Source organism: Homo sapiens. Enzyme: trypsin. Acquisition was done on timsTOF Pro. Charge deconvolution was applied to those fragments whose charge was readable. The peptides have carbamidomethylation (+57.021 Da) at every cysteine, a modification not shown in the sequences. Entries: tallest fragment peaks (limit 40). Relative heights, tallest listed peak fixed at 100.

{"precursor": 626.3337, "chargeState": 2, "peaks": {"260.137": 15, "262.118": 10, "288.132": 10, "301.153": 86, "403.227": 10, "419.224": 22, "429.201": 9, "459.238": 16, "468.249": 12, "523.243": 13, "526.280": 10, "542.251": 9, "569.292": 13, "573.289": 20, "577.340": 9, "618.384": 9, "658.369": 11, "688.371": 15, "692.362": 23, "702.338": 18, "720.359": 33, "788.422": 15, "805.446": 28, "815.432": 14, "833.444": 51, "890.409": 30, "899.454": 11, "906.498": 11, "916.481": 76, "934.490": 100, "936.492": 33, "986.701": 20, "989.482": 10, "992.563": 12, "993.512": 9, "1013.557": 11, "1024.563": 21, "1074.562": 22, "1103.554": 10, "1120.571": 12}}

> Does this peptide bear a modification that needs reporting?
No, nothing to report.

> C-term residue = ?
It is leucine or isoleucine (L/I).

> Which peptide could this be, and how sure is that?
LDKESFLTWL
Confidence: confident, 99%
Next best: none close

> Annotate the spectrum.
288.132 internal-TW
459.238 b8-NH3++
468.249 b4-H2O
573.289 b5
692.362 a6
720.359 b6
805.446 a7
815.432 b7-H2O
833.444 b7
906.498 a8
916.481 b8-H2O
934.490 b8
1103.554 b9-NH3
1120.571 b9

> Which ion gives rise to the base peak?
You are looking at b8 at m/z 934.490, which corresponds to the first 8 residues (LDKESFLT), charge 1+.

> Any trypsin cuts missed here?
1, C-terminal to K3.

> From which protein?
Transcriptional coactivator YAP1 (YAP1, P46937), residues 495 to 504.

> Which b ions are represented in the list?
b5, b6, b7, b8 and b9.